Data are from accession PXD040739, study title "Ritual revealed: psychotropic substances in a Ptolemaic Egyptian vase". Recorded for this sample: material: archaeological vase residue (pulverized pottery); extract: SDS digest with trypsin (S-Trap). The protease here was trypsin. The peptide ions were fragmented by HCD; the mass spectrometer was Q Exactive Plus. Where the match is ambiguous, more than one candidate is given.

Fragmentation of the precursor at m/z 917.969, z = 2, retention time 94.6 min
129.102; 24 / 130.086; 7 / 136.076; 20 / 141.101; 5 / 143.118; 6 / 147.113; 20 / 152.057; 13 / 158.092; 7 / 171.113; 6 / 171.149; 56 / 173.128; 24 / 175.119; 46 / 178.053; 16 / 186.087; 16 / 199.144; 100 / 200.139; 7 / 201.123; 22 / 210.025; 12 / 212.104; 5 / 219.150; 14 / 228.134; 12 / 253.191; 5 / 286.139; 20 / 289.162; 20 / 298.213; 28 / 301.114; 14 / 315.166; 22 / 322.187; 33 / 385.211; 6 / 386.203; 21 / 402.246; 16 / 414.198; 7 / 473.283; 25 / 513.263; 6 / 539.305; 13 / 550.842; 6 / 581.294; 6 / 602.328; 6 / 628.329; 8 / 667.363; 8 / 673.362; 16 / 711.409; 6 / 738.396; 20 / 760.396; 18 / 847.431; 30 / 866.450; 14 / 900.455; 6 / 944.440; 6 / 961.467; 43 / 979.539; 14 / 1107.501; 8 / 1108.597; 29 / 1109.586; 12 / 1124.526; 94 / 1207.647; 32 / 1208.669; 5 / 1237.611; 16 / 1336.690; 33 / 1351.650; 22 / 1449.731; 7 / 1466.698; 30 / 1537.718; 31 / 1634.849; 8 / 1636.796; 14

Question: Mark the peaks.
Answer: 136.076 -> imm Y; 143.118 -> internal VA-CO; 158.092 -> y1-NH3; 171.113 -> internal VA; 171.149 -> a2; 175.119 -> y1; 199.144 -> b2; 200.139 -> internal NL-CO; 228.134 -> internal NL; 286.139 -> internal VAD; 289.162 -> y2; 298.213 -> b3; 301.114 -> internal ADN; 385.211 -> internal VVAD; 402.246 -> y3; 414.198 -> internal ADNL; 473.283 -> y4; 581.294 -> b6-NH3; 602.328 -> y5; 673.362 -> y6; 711.409 -> b7; 760.396 -> y7; 847.431 -> y8; 944.440 -> y9-NH3; 961.467 -> y9; 1107.501 -> y10-NH3; 1124.526 -> y10; 1237.611 -> y11; 1351.650 -> y12; 1466.698 -> y13; 1537.718 -> y14; 1636.796 -> y15

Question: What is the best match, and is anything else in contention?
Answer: {"VVVADNLYNSSAEALNR": "almost certain, 99%"}
Likely also present: TVNALEVELQAQHNLR [z=2] - 201.123 -> b2; 315.166 -> b3; 386.203 -> b4; 539.305 -> y4; 628.329 -> b6; 667.363 -> y5; 738.396 -> y6; 979.539 -> y8; 1207.647 -> y10; 1336.690 -> y11